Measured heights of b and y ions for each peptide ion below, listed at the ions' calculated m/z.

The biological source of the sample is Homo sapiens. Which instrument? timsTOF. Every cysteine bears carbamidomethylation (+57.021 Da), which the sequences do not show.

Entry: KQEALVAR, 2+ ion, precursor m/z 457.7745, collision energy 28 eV
246.156, 40% [y2]
257.161, 27% [b2]
345.224, 26% [y3]
457.241, 42% [b4]
458.309, 10% [y4]
529.346, 68% [y5]
570.325, 37% [b5]
658.388, 98% [y6]
669.393, 27% [b6]
740.430, 31% [b7]
786.447, 100% [y7]

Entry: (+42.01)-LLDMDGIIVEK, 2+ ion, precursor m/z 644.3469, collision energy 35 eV
269.186, 91% [b2]
276.155, 48% [y2]
375.224, 60% [y3]
384.213, 74% [b3]
488.308, 100% [y4]
630.280, 58% [b5]
658.413, 23% [y6]
773.440, 38% [y7]
904.481, 38% [y8]
1019.508, 24% [y9]
1132.592, 38% [y10]

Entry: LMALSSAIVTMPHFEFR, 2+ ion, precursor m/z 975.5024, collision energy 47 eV
316.169, 46% [b3]
429.253, 23% [b4]
451.230, 40% [y3]
516.285, 60% [b5]
598.298, 41% [y4]
603.317, 42% [b6]
674.354, 32% [b7]
735.357, 46% [y5]
787.438, 100% [b8]
832.410, 73% [y6]
963.451, 34% [y7]
987.554, 15% [b10]
1064.498, 35% [y8]
1163.567, 56% [y9]
1276.651, 36% [y10]
1347.688, 27% [y11]
1434.720, 50% [y12]
1521.752, 33% [y13]
1634.836, 18% [y14]

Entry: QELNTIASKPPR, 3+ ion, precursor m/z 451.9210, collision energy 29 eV
328.198, 52% [y6 2+]
369.224, 52% [y3]
371.193, 100% [b3]
492.285, 82% [y9 2+]
497.319, 61% [y4]
584.352, 66% [y5]
613.349, 63% [y11 2+]
655.389, 47% [y6]
768.473, 61% [y7]
770.404, 23% [b7]
869.520, 41% [y8]

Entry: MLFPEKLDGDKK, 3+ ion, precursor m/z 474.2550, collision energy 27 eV
245.132, 15% [b2]
275.208, 8% [y2]
338.187, 6% [y6 2+]
390.235, 12% [y3]
447.256, 10% [y4]
466.756, 9% [y8 2+]
515.282, 100% [y9 2+]
562.283, 8% [y5]
588.817, 39% [y10 2+]
645.359, 12% [y11 2+]
675.367, 4% [y6]
803.462, 10% [y7]
932.505, 9% [y8]
1029.557, 11% [y9]
1031.523, 4% [b9]

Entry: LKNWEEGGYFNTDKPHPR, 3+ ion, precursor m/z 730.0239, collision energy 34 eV
356.229, 64% [b3]
506.283, 62% [y4]
634.378, 58% [y5]
694.839, 99% [y12 2+]
749.405, 32% [y6]
759.360, 100% [y13 2+]
800.394, 39% [b6]
823.882, 85% [y14 2+]
850.453, 28% [y7]
857.415, 61% [b7]
973.943, 66% [y16 2+]
1554.686, 25% [b13]

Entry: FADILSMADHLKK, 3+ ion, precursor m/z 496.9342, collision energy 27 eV
334.140, 24% [b3]
421.731, 50% [y7 2+]
447.224, 77% [b4]
465.247, 91% [y8 2+]
521.789, 80% [y9 2+]
525.351, 73% [y4]
551.255, 30% [b10 2+]
578.331, 96% [y10 2+]
635.845, 53% [y11 2+]
640.378, 91% [y5]
647.340, 32% [b6]
671.363, 74% [y12 2+]
711.415, 71% [y6]
842.455, 71% [y7]
929.487, 100% [y8]
1042.571, 36% [y9]

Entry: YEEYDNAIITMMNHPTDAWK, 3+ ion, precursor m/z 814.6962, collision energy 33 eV
293.113, 100% [b2]
404.229, 36% [y3]
422.156, 74% [b3]
519.256, 21% [y4]
585.219, 36% [b4]
666.297, 52% [y11 2+]
700.246, 49% [b5]
717.357, 59% [y6]
722.839, 53% [y12 2+]
779.381, 40% [y13 2+]
814.900, 30% [y14 2+]
854.416, 16% [y7]
863.366, 60% [b14 2+]
871.921, 61% [y15 2+]
885.326, 38% [b7]
929.435, 89% [y16 2+]
968.458, 42% [y8]
1010.966, 67% [y17 2+]
1019.930, 64% [b17 2+]
1075.488, 88% [y18 2+]
1099.499, 19% [y9]
1140.009, 49% [y19 2+]
1212.542, 19% [b10]
1331.587, 18% [y11]

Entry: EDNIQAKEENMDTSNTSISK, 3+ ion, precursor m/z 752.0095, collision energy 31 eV
359.120, 58% [b3]
419.219, 100% [y8 2+]
472.204, 51% [b4]
542.253, 46% [y10 2+]
586.265, 77% [b10 2+]
600.262, 64% [b5]
649.352, 23% [y6]
651.785, 44% [b11 2+]
728.317, 58% [y13 2+]
736.384, 85% [y7]
799.394, 74% [b7]
827.883, 43% [y15 2+]
837.431, 42% [y8]
891.912, 29% [y16 2+]
948.454, 28% [y17 2+]
952.458, 77% [y9]
1054.458, 56% [b19 2+]
1083.499, 52% [y10]

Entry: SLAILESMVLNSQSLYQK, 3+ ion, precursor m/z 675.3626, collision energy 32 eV
272.160, 42% [b3]
275.171, 49% [y2]
385.245, 81% [b4]
438.235, 58% [y3]
498.329, 35% [b5]
551.319, 43% [y4]
627.371, 45% [b6]
638.351, 100% [y5]
714.403, 43% [b7]
766.409, 60% [y6]
853.441, 84% [y7]
876.964, 81% [y15 2+]
944.512, 21% [b9]
967.484, 59% [y8]
1080.568, 33% [y9]
1171.639, 35% [b11]
1397.709, 33% [y12]